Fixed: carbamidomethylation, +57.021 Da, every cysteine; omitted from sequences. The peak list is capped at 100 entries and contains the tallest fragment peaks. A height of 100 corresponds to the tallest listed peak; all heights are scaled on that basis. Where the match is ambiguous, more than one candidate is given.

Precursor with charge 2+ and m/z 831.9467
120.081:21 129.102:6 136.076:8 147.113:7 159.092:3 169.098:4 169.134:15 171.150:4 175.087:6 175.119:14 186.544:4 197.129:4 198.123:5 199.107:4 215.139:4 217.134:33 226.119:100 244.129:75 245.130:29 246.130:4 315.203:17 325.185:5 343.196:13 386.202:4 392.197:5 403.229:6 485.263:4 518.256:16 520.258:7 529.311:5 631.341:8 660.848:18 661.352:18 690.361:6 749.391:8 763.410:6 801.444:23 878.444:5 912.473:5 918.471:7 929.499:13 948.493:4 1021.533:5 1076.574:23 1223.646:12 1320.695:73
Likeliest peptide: GSVVPFFQGLIDQGAK (confidence 0.99)
Monoisotopic mass: 1661.8777 Da; Precursor mass error: +0.7 ppm; Backbone bonds with an ion: 10 of 15; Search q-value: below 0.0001; Protein's organism: Paracoccus denitrificans; Observed mass: 1661.879 Da; Residues the ladder does not order: G1-V3, G9-L10, Q13-A15
Peak identities:
147.113,y1
403.229,y4
518.256,y5
631.341,y6
801.444,y8
929.499,y9
1076.574,y10
1223.646,y11
1320.695,y12
660.848,y12^2
244.129,b3
343.196,b4
129.102,y1-H2O
386.202,y4-NH3
912.473,y9-NH3
226.119,b3-H2O
325.185,b4-H2O
315.203,a4
169.134,int. VP-CO
197.129,int. VP
217.134,int. PF-CO
245.130,int. PF
392.197,int. PFF
520.258,int. PFFQ
690.361,int. PFFQGL
120.081,immonium F
661.352,y12^2 M+1

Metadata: Sampled organism(s): Paracoccus denitrificans PD1222. Sample details: strain: PD1222; material: cells; time: mid-exponential phase; extract: SDS lysate, tryptic peptides (SP3). Digestion enzyme: trypsin. The instrument in this experiment was Q Exactive.